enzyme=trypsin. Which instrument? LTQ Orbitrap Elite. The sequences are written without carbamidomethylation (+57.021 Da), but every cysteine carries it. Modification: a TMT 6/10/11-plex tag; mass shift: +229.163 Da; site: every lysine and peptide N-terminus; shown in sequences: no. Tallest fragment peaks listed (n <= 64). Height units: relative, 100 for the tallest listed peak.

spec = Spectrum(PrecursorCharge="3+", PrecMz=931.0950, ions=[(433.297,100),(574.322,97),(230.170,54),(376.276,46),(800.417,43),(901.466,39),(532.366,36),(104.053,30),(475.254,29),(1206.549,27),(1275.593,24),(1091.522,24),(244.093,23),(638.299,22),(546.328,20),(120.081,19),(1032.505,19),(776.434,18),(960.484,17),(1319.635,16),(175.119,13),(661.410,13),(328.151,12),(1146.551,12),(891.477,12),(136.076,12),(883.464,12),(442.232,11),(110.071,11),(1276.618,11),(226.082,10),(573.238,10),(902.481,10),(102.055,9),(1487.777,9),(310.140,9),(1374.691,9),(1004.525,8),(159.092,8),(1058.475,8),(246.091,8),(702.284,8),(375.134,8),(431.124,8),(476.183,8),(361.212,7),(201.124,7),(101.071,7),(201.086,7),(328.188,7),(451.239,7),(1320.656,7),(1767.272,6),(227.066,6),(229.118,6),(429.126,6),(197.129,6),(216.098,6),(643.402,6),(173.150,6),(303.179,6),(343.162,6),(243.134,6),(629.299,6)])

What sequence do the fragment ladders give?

Precursor m/z 931.0950, charge 3+, neutral mass 2790.263 Da.

From the C-terminus, the y series, with water plus one proton (19.018) as its origin:
y1 376.276: +357.258 = K(+229.16)
y2 433.297: +57.021 = G
y3 532.366: +99.069 = V
y4 661.410: +129.044 = E
y5 776.434: +115.024 = D
From the final y ion to the whole peptide (MH+): 2014.84 = residues left unassigned

b fragments, read from the N-terminus, starting with one proton (1.007):
b1 361.212: +360.205 = M with the terminal +229.16
b2 475.254: +114.042 = N
b3 574.322: +99.068 = V
b5 800.417: +226.095 = a gap consistent with E + P
b6 901.466: +101.049 = T
b7 1032.505: +131.039 = M
b8 1146.551: +114.046 = N
b9 1275.593: +129.042 = E

The complement of y 776.434 lies 740.25 from b 1275.593: residues left unassigned

Combined: MNV{226.095}TMNE{740.25}DEVGK. These steps give only the mass of each gap.

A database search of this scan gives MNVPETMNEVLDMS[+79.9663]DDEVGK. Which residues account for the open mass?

- PE: calculated 226.095, observed 226.095
- VLDMS[+79.9663]D: calculated 740.245, observed 740.25
The whole peptide comes to 2790.257 Da, against 2790.263 measured.

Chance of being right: 0.99
What each peak is: y2 at 433.297; b3 at 574.322; whole tag at 230.170; y1 at 376.276; b5 at 800.417; b6 at 901.466; y3 at 532.366; imm. M at 104.053; b2 at 475.254; y9-H3PO4 at 1206.549; b9 at 1275.593; y8-H3PO4 at 1091.522; internal-NE at 244.093; a3 at 546.328; b7 at 1032.505; y5 at 776.434; y7-H3PO4 at 960.484; y10-H3PO4 at 1319.635; y4 at 661.410; internal-PET at 328.151; b8 at 1146.551; internal-NE-H2O at 226.082; internal-PETMN at 573.238; imm. E at 102.055; internal-PET-H2O at 310.140; internal-MN at 246.091; internal-MNE at 375.134; internal-ETMN at 476.183; b1 at 361.212; internal-EV-CO at 201.124; internal-VLD at 328.188; internal-EV at 229.118; internal-VP at 197.129; internal-NE-CO at 216.098; y4-H2O at 643.402; internal-NEV at 343.162